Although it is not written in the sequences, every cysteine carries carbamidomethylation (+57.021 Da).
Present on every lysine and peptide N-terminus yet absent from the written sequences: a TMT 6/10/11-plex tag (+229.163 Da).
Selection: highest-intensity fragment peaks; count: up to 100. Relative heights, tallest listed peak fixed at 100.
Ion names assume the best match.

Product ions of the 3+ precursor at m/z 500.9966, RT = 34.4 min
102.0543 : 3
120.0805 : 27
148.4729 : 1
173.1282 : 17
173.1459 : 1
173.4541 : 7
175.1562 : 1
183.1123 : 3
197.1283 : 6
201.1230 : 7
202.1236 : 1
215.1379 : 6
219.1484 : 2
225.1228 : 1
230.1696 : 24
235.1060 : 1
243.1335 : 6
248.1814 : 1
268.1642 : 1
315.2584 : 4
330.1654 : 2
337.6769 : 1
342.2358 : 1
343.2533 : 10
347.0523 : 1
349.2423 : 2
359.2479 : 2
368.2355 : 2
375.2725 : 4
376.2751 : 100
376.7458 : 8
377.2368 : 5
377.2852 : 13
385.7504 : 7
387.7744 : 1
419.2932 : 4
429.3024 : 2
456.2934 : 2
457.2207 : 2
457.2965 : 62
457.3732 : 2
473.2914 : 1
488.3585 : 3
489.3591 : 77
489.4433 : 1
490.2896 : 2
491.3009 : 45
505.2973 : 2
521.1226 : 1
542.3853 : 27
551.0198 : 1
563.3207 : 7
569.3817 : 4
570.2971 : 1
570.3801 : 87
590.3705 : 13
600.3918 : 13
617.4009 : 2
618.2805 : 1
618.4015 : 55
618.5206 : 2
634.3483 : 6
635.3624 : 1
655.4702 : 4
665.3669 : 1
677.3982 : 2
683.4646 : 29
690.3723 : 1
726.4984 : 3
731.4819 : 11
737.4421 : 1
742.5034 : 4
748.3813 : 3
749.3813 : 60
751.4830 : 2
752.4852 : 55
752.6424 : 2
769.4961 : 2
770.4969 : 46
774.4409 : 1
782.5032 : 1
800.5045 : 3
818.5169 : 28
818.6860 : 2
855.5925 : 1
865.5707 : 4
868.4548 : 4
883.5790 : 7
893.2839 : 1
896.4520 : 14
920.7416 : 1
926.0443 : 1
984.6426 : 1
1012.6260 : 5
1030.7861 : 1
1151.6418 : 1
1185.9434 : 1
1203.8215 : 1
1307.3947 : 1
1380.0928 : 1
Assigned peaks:
376.28 → y1
489.36 → y2
618.40 → y3
731.48 → y4
818.52 → y5
343.25 → b1
457.30 → b2
570.38 → b3
683.46 → b4
770.50 → b5
883.58 → b6
1012.63 → b7
359.25 → y1-NH3
600.39 → y3-H2O
800.50 → y5-H2O
752.49 → b5-H2O
865.57 → b6-H2O
315.26 → a1
429.30 → a2
542.39 → a3
655.47 → a4
742.50 → a5
173.13 → int LS-CO
183.11 → int LS-H2O
201.12 → int LS
215.14 → int LE-CO
225.12 → int LE-H2O
243.13 → int LE
330.17 → int SLE
102.05 → imm(E)
230.17 → whole tag
ID: INLLSLELK - 99%
Modifications: only the fixed ones; Monoisotopic mass: 1499.9693 Da; Share of listed intensity explained: 69%; Bond coverage: 8 of 8; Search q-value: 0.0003; Precursor neutral mass: 1499.968 Da; Stretches of unproven order: none

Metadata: Sample from Arabidopsis thaliana. Recorded for this sample: material: seedling. Proteins were cut into peptides with trypsin. Acquisition: HCD on Q Exactive.